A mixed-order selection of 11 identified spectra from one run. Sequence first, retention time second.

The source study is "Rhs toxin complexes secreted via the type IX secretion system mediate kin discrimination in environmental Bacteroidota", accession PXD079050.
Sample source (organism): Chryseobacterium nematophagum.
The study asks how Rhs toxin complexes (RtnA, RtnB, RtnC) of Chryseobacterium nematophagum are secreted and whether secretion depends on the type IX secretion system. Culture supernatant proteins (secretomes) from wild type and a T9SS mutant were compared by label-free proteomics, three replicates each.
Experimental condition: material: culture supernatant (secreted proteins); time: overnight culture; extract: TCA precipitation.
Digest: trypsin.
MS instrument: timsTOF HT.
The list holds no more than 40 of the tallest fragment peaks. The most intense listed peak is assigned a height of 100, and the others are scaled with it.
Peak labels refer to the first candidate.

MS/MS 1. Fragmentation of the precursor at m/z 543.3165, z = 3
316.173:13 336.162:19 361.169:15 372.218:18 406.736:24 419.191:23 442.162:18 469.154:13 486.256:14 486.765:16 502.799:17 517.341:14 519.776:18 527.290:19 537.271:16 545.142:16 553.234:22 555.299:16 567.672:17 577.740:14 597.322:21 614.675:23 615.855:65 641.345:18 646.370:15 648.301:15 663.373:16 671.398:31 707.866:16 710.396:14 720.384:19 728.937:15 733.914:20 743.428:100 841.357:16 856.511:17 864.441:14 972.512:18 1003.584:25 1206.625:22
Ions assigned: [(517.341, "y4"), (646.370, "y5 +E"), (743.428, "y6 +P"), (372.218, "y6^2"), (856.511, "y7 +L"), (1003.584, "y8 +F"), (615.855, "y10^2 +NI"), (728.937, "y12^2 +II"), (597.322, "internal PEKEL")]
Best match: GNIINIFLPEKELK
Assignment confidence: 0.99
Runners-up: none in contention
RT (min): 51.1

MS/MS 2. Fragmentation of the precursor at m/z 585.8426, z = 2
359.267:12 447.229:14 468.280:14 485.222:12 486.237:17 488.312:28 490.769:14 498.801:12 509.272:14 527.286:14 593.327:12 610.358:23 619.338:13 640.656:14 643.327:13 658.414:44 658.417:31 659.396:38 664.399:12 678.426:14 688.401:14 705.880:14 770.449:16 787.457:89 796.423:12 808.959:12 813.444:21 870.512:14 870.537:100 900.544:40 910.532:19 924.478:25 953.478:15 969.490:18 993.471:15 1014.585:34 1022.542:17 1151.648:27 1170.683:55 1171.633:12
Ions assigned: [(359.267, "y3 +IVK"), (488.312, "y4 +E"), (658.414, "y6 +GI"), (787.457, "y7 +E"), (900.544, "y8 +I"), (1014.585, "y9 +N"), (1170.683, "parent")]
Best match: GVNIEGIEIVK
Assignment confidence: 0.99
Runners-up: none in contention
RT (min): 43.7

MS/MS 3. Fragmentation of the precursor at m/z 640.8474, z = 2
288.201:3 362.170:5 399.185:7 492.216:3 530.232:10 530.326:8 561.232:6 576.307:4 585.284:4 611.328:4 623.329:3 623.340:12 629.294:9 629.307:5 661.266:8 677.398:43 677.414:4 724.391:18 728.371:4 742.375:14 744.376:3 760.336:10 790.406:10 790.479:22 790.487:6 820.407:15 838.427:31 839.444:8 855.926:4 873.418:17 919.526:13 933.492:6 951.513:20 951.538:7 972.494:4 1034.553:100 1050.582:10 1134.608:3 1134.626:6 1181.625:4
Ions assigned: [(288.201, "y2 +LR"), (530.326, "y4 +EL"), (677.398, "y5 +F"), (790.479, "y6 +L"), (919.526, "y7 +E"), (1034.553, "y8 +D"), (362.170, "b3 +FVD")]
Best match: FVDELFELLR
Assignment confidence: 0.99
Runners-up: none in contention
Probable co-eluting peptide: VIMPTEAMVLNTFESIK, 3+, precursor 641.67. Ions: y5 623.340, y6 724.391, b7 742.375, y7 838.427, b8 873.418, y8 951.513, y9 1050.582, y10 1181.625
RT (min): 63.4

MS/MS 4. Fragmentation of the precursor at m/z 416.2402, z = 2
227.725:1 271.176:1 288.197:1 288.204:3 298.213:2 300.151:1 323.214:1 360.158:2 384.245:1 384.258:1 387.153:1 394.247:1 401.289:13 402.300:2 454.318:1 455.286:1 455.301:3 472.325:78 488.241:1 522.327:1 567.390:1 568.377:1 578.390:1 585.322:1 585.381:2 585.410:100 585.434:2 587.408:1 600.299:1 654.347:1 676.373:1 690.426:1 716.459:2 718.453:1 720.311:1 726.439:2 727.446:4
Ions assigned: [(288.204, "y2 +IR"), (401.289, "y3 +L"), (472.325, "y4 +A"), (585.410, "y5 +L"), (716.459, "y6 +M"), (360.158, "b3 +DML"), (271.176, "y2-NH3"), (384.258, "y3-NH3"), (454.318, "y4-H2O"), (455.301, "y4-NH3"), (568.377, "y5-NH3"), (298.213, "internal LAL")]
Best match: DMLALIR
Assignment confidence: 0.98
Runners-up: none in contention
RT (min): 46.3

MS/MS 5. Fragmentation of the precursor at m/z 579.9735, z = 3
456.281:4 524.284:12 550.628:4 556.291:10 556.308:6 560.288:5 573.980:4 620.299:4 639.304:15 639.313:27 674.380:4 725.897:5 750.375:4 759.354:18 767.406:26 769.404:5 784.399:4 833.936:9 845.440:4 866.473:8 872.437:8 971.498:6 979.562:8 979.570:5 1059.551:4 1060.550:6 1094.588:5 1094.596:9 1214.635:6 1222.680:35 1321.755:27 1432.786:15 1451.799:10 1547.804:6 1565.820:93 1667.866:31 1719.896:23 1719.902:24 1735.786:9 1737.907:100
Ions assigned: [(524.284, "y4"), (639.313, "y5 +D"), (767.406, "y6 +K"), (866.473, "y7 +V"), (979.562, "y8 +L"), (1094.588, "y9 +D"), (1222.680, "y10 +K"), (1321.755, "y11 +V"), (725.897, "y12^2 +E"), (1565.820, "y13 +D"), (833.936, "y14^2 +T"), (556.291, "y14^3"), (759.354, "b7"), (872.437, "b8 +L"), (971.498, "b9 +V"), (1214.635, "b11 +KD"), (750.375, "y6-NH3"), (1432.786, "y12-H2O"), (1547.804, "y13-H2O"), (1737.907, "parent"), (456.281, "internal VKDL")]
Best match: ATDEVKDLVKDTFTR
Assignment confidence: 0.99
Runners-up: none in contention
RT (min): 36.6

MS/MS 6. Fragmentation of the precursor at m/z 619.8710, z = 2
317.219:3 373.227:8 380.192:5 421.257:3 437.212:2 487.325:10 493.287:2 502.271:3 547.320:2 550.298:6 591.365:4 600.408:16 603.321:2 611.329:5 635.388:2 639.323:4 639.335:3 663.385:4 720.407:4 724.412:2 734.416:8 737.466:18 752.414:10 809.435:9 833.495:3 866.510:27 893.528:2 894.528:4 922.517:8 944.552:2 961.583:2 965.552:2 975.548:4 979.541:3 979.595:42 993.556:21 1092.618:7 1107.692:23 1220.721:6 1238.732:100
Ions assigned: [(317.219, "y3 +AVK"), (487.325, "y5 +GI"), (600.408, "y6 +I"), (737.466, "y7 +H"), (866.510, "y8 +E"), (979.595, "y9 +L"), (1107.692, "y10 +K"), (373.227, "b3 +MKL"), (502.271, "b4 +E"), (639.323, "b5 +H"), (752.414, "b6 +I"), (809.435, "b7 +G"), (922.517, "b8 +I"), (993.556, "b9 +A"), (1092.618, "b10 +V"), (961.583, "y9-H2O"), (975.548, "b9-H2O"), (894.528, "a8"), (1238.732, "parent"), (380.192, "internal LEH"), (421.257, "internal HIGI"), (437.212, "internal EHIG")]
Best match: MKLEHIGIAVK
Assignment confidence: 0.99
Runners-up: none in contention
RT (min): 29.8

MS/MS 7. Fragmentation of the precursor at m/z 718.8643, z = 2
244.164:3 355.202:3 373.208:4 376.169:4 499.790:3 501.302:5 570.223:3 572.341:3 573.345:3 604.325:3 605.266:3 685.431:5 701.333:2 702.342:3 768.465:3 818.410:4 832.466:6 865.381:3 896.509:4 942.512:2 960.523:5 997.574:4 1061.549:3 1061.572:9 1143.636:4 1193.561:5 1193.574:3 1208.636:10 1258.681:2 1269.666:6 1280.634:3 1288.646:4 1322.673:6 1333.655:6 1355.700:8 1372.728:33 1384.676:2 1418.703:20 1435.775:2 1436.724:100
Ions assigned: [(244.164, "y2 +PK"), (373.208, "y3 +E"), (501.302, "y4 +K"), (572.341, "y5 +A"), (685.431, "y6 +I"), (832.466, "y7 +M(ox)"), (960.523, "y8 +Q"), (1061.572, "y9 +T"), (1208.636, "y10 +F"), (1322.673, "y11 +N"), (605.266, "b5"), (865.381, "b7 +M(ox)I"), (1193.561, "b10 +AKE"), (355.202, "y3-H2O"), (768.465, "y7-CH4SO"), (942.512, "y8-H2O"), (997.574, "y9-CH4SO"), (1258.681, "y11-CH4SO"), (1436.724, "parent")]
Best match: NNFTQM(ox)IAKEPK
Assignment confidence: 0.99
Runners-up: none in contention
RT (min): 24.6

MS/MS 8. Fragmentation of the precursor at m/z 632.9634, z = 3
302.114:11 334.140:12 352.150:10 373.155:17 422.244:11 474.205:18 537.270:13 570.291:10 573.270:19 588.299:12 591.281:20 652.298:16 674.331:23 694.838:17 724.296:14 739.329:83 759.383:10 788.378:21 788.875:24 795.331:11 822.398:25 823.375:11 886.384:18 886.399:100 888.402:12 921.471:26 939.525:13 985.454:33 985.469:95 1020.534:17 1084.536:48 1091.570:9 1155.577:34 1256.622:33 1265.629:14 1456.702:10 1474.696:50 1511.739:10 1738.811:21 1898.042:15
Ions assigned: [(422.244, "y3 +M(ox)KK"), (537.270, "y4 +D"), (652.298, "y5 +D"), (739.329, "y6 +S"), (886.399, "y7 +F"), (985.469, "y8 +V"), (1084.536, "y9 +V"), (1155.577, "y10 +A"), (1256.622, "y11 +T"), (1474.696, "y13 +SM"), (788.378, "y14^2 +T"), (1738.811, "y15 +Y"), (588.299, "y5-CH4SO"), (822.398, "y7-CH4SO"), (921.471, "y8-CH4SO"), (1020.534, "y9-CH4SO"), (1091.570, "y10-CH4SO"), (1511.739, "y14-CH4SO"), (724.296, "b7-H2O"), (795.331, "b8-H2O"), (334.140, "internal SYT-H2O"), (352.150, "internal SYT"), (788.875, "y14^2 M+1")]
Best match: ASYTSMTAVVFSDDM(ox)KK
Assignment confidence: 0.99
Runners-up: none in contention
RT (min): 37.9

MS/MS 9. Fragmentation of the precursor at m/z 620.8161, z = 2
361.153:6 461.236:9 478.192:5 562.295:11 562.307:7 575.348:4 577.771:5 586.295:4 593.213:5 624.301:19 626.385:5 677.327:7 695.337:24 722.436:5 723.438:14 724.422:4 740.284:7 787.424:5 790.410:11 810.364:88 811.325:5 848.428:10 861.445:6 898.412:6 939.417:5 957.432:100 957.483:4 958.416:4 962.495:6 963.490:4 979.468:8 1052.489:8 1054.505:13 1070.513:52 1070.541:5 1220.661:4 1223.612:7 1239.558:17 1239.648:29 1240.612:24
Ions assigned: [(461.236, "y4"), (624.301, "y5 +Y"), (695.337, "y6 +A"), (810.364, "y7 +D"), (957.432, "y8 +F"), (1070.513, "y9 +I"), (677.327, "y6-H2O"), (939.417, "y8-H2O"), (478.192, "internal AYNE")]
Best match: AVIFDAYNEAK
Assignment confidence: 0.99
Runners-up: none in contention
RT (min): 35.6

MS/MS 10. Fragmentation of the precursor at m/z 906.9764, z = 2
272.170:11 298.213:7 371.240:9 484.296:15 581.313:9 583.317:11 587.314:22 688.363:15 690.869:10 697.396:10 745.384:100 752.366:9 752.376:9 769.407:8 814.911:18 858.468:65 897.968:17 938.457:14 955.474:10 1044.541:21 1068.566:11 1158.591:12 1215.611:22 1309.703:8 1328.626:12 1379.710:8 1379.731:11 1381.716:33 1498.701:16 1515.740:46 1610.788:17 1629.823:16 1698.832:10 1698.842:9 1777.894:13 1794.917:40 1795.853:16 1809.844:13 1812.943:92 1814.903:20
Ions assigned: [(272.170, "y2 +PR"), (371.240, "y3 +V"), (587.314, "y5 +SE"), (688.363, "y6 +T"), (745.384, "y7 +G"), (858.468, "y8 +I"), (1044.541, "y9 +W"), (1158.591, "y10 +N"), (1215.611, "y11 +G"), (1515.740, "y13 +WN"), (814.911, "y14^2 +L"), (298.213, "b3 +LAL"), (484.296, "b4 +W"), (955.474, "b8"), (1068.566, "b9 +I"), (1498.701, "y13-NH3"), (581.313, "b5-NH3"), (752.376, "b7-NH3"), (938.457, "b8-NH3"), (897.968, "parent-H2O^2"), (1812.943, "parent")]
Best match: LALWNGNWIGTSEVPR
Assignment confidence: 0.99
Runners-up: none in contention
RT (min): 53.2

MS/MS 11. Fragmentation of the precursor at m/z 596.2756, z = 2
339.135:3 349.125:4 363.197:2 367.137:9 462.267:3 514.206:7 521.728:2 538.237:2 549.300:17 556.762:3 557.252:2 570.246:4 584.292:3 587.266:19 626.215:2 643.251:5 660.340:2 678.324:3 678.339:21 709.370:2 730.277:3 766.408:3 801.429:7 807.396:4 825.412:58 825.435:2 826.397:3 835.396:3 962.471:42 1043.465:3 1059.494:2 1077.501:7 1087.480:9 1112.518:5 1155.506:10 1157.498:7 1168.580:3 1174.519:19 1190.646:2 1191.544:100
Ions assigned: [(363.197, "y3 +TSR"), (462.267, "y4 +V"), (549.300, "y5 +S"), (678.339, "y6 +E"), (825.412, "y7 +F"), (962.471, "y8 +H"), (1077.501, "y9 +D"), (367.137, "b3 +NDH"), (514.206, "b4 +F"), (643.251, "b5 +E"), (730.277, "b6 +S"), (660.340, "y6-H2O"), (807.396, "y7-H2O"), (1059.494, "y9-H2O"), (349.125, "b3-H2O"), (626.215, "b5-NH3"), (339.135, "a3"), (587.266, "parent-H2O^2"), (1191.544, "parent")]
Best match: NDHFESVTSR
Assignment confidence: 0.99
Runners-up: none in contention
RT (min): 20.0